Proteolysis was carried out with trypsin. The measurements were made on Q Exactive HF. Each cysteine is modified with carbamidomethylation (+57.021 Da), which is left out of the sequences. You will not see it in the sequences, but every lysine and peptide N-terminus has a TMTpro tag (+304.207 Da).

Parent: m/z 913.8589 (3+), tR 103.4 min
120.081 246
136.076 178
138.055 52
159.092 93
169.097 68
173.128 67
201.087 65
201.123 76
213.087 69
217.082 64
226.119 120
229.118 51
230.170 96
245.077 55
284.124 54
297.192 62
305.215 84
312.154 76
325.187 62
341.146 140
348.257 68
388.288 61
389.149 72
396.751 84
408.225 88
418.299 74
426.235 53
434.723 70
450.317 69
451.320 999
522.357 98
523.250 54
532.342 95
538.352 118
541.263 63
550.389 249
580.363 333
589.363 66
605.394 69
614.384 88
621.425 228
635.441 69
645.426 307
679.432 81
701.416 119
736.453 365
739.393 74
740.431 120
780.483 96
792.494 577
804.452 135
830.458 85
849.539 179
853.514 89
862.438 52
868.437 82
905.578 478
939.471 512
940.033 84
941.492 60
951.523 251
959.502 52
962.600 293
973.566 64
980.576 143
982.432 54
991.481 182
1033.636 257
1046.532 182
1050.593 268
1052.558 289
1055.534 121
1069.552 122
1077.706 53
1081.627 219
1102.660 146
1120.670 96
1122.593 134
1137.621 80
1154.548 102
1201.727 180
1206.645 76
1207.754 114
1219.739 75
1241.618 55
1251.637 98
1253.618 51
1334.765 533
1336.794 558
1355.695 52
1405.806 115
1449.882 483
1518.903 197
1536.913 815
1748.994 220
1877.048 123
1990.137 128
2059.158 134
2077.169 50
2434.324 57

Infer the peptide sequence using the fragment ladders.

The precursor has m/z 913.8589 and charge 3+, which gives a neutral mass of 2738.555 Da.

The y series goes from the C-terminus, and its starting value is water plus a proton (19.018):
y1 451.320: +432.302 = K(+304.21)
y2 550.389: +99.069 = V
y3 621.425: +71.036 = A
y4 736.453: +115.028 = D
y5 849.539: +113.086 = L/I
y6 980.576: +131.037 = M
y7 1081.627: +101.051 = T
y? 1405.806: +324.179 = an open gap
Subtract the last y ion from the whole peptide (MH+): 1333.76 = an open gap

b ladder, read from the N-terminal end, beginning with a proton (1.007):
b1 418.299: +417.292 = L/I with the terminal +304.21
b2 532.342: +114.043 = N
b3 645.426: +113.084 = L/I
b4 792.494: +147.068 = F
b5 905.578: +113.084 = L/I
b6 962.600: +57.022 = G
b7 1033.636: +71.036 = A
b8 1120.670: +87.034 = S
b9 1219.739: +99.069 = V
b10 1334.765: +115.026 = D

From these steps alone: LNLFLGASVD(324.179 Da)TMLDAVK. Leu and Ile weigh the same, so both are written L.

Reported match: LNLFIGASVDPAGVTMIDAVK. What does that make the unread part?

324.179: PAGV, 324.180 by calculation
Peptide mass: 2738.554 Da (calculated).

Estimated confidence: 99%
Interpreted peaks: 451.320 [y1+]; 792.494 [b4+]; 1334.765 [b10+]; 905.578 [b5+]; 736.453 [y4+]; 645.426 [b3+]; 962.600 [b6+]; 1033.636 [b7+]; 550.389 [y2+]; 120.081 [F immonium]; 621.425 [y3+]; 1081.627 [y7+]; 1201.727 [b9-H2O+]; 849.539 [y5+]; 1102.660 [b8-H2O+]; 980.576 [y6+]; 341.146 [int DPAG]; 226.119 [int PAG]; 1405.806 [y11+]; 1120.670 [b8+]; 532.342 [b2+]; 305.215 [tag ion]; 312.154 [int VDP]; 1219.739 [b9+]; 418.299 [b1+]; 325.187 [int PAGV]; 284.124 [int DPA]; 426.235 [int PAGVT]
Probable second peptide in the scan: TAFDEAIAELDTLSEESYK, charge 3, m/z 914.14; its peaks: 614.384 [y2+]; 701.416 [y3+]; 739.393 [b4+]; 830.458 [y4+]; 868.437 [b5+]; 939.471 [b6+]; 959.502 [y5+]; 1046.532 [y6+]; 1052.558 [b7+]